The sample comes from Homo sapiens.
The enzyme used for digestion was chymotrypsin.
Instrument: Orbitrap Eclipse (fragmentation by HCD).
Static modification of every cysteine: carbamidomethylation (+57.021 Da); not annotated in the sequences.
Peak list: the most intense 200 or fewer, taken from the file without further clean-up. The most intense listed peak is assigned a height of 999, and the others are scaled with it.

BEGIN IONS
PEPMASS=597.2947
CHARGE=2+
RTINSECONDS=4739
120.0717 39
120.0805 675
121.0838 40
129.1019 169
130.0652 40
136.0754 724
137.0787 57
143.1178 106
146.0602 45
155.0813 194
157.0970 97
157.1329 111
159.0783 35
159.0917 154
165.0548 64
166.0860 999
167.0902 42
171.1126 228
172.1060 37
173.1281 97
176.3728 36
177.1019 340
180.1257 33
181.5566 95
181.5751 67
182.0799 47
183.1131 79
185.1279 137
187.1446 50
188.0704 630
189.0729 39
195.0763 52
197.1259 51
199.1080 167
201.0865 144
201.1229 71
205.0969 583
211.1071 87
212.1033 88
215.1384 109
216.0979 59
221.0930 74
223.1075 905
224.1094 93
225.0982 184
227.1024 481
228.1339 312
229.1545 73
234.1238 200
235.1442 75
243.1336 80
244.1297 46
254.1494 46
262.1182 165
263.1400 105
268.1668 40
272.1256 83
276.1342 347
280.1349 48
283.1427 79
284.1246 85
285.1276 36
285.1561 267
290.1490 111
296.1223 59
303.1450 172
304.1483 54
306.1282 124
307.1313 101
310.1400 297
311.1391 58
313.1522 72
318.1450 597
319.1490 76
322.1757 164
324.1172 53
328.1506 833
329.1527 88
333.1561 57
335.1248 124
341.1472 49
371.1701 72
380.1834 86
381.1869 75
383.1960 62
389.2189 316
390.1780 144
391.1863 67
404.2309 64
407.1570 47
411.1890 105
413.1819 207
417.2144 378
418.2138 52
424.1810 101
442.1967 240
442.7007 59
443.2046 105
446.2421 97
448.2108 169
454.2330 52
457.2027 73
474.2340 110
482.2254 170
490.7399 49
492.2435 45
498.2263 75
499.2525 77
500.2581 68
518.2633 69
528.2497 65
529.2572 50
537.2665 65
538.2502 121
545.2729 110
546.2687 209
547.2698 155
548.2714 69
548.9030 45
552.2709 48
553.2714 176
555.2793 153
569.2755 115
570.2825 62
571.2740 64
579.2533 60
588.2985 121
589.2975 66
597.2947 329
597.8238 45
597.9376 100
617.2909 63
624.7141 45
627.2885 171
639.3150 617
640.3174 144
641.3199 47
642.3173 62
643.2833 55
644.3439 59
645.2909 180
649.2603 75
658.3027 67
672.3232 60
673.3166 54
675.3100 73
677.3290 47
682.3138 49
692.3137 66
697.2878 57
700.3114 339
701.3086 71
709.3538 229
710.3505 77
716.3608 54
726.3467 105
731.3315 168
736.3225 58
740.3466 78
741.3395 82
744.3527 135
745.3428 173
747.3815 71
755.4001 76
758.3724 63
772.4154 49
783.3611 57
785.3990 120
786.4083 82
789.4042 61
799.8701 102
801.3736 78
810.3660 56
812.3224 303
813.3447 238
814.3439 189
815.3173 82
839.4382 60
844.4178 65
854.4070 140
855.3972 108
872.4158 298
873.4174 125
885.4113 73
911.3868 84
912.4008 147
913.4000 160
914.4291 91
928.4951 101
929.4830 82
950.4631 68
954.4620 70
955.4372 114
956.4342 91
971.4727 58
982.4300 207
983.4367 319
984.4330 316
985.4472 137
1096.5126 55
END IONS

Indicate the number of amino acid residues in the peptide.
Length: 11 residues.

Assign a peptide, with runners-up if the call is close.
{"INPETPGYVGF": "99%"}

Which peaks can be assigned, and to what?
120.0805 immonium F; 121.0838 immonium F iso1; 136.0754 immonium Y; 137.0787 immonium Y iso1; 166.0860 y1; 167.0902 y1 iso1; 205.0969 y2-H2O; 211.1071 b2-NH3; 223.1075 y2; 224.1094 y2 iso1; 228.1339 b2; 310.1400 internal PET-H2O; 318.1450 internal PGY; 319.1490 internal PGY iso1; 322.1757 y3; 328.1506 internal PET; 329.1527 internal PET iso1; 341.1472 internal NPE; 417.2144 internal PGYV; 418.2138 internal PGYV iso1; 442.1967 internal NPET; 454.2330 b4; 474.2340 internal PGYVG; 482.2254 internal PETPG; 537.2665 b5-H2O; 538.2502 b5-NH3; 555.2793 b5; 597.2947 p++; 639.3150 y6; 640.3174 y6 iso1; 641.3199 y6 iso2; 645.2909 internal PETPGY; 709.3538 b7; 710.3505 b7 iso1; 844.4178 a8; 854.4070 b8-H2O; 855.3972 b8-NH3; 872.4158 b8; 873.4174 b8 iso1; 954.4620 b9-NH3; 971.4727 b9

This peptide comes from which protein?
Septin-2 (SEPTIN2, Q15019), residues 10 to 20.

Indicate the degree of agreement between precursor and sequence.
The error is -1.3 ppm relative to the theoretical m/z of 597.2955.